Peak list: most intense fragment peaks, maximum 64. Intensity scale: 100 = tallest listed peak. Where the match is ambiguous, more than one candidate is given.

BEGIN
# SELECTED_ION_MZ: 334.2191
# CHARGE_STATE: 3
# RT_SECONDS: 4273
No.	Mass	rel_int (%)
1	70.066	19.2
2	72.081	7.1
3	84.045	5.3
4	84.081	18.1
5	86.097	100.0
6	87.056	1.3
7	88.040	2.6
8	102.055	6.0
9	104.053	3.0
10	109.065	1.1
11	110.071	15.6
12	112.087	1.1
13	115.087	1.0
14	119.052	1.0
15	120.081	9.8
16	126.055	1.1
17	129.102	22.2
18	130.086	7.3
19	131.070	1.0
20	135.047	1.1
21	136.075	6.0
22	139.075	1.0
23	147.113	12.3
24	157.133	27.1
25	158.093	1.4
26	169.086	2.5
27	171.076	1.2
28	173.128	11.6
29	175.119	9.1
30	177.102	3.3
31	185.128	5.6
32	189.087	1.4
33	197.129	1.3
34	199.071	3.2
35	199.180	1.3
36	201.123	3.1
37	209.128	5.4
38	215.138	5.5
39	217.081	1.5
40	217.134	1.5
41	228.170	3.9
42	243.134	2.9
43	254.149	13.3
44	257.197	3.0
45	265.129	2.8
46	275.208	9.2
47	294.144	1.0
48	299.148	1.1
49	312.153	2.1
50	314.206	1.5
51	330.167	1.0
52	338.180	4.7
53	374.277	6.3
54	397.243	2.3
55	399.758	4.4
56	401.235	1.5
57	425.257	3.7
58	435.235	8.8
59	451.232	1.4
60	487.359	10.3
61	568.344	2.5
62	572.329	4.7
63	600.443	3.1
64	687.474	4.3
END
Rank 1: ALESILVKK (confident, 99%)
Monoisotopic mass: 999.6328 Da | Error: +2.6 ppm | Intensity explained: 67% | Bond coverage: 7 of 8 | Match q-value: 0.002 | Protein match: V-type proton ATPase subunit H (VMA13, P41807) | Location: 46-54 | Neutral mass: 999.635 Da | Stretches of unproven order: A1-L2
Peak identities: 72.081 immonium V | 84.045 immonium E-18 | 84.081 immonium K-17 | 86.097 immonium L/I | 102.055 immonium E | 129.102 y1-18 | 130.086 y1-17 | 147.113 y1 | 157.133 a2 | 173.128 SI-28 internal | 185.128 b2 | 189.087 ES-28 internal | 199.071 ES-18 internal | 201.123 SI internal | 215.138 LE-28 internal | 217.081 ES internal | 228.170 VK internal | 243.134 LE internal | 257.197 y2-18 | 275.208 y2 | 312.153 LES-18 internal | 314.206 SIL internal | 330.167 LES internal | 374.277 y3 | 399.758 y7-18^2+ | 487.359 y4 | 600.443 y5 | 687.474 y6

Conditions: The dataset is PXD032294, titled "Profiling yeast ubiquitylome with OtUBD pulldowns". The sample material stems from Saccharomyces cerevisiae. Conditions of this sample: material: whole cell lysate, affinity pulldown eluate; medium: YPD; time: mid-exponential phase. Peptides were generated by digestion with trypsin. Measured on Q Exactive.